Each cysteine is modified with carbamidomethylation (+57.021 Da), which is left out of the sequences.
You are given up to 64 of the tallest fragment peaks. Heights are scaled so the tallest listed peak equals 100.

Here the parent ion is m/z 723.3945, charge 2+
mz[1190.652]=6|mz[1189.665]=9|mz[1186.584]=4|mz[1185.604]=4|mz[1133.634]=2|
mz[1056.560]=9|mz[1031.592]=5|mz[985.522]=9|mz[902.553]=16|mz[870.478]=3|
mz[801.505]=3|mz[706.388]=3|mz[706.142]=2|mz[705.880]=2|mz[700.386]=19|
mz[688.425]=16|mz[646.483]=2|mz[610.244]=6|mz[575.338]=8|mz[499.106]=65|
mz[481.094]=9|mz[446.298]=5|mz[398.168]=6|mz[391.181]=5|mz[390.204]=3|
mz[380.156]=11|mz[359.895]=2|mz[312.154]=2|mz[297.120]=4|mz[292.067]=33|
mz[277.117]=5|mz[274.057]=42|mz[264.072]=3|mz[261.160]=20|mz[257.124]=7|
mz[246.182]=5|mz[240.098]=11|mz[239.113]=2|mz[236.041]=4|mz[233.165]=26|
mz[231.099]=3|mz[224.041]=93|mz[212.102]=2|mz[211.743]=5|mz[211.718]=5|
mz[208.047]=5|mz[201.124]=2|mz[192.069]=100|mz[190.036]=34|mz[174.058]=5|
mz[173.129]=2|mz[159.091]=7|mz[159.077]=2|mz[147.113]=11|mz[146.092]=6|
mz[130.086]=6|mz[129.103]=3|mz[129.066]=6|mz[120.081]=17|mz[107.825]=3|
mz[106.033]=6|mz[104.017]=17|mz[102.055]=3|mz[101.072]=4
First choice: QQGTETILESLVK (high, 99%)
Modified residues: none
Elemental formula: C62H108N16O23
Mass error: -2.0 ppm
Intensity explained: 17%
From protein: Uncharacterized protein YwpF (ywpF, P94588)
Residues: 108-120
Measured neutral mass: 1444.774 Da
Residues whose order the peaks leave open: G3-T4, S10-L11
Ions assigned:
* 101.07 = a1
* 102.06 = Imm-E
* 129.10 = y1-H2O
* 130.09 = y1-NH3
* 147.11 = y1
* 239.11 = b2-H2O
* 240.10 = b2-NH3
* 246.18 = y2
* 257.12 = b2
* 297.12 = b3-NH3
* 398.17 = b4-NH3
* 446.30 = y4
* 575.34 = y5
* 688.43 = y6
* 801.51 = y7
* 902.55 = y8
* 1031.59 = y9
* 1189.67 = y11

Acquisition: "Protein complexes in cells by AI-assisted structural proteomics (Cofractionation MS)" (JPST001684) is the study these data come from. The sample was taken from Bacillus subtilis subsp. subtilis str. 168. The sample: strain: 168. Peptides were produced with trypsin as the protease. These spectra were measured on Q Exactive.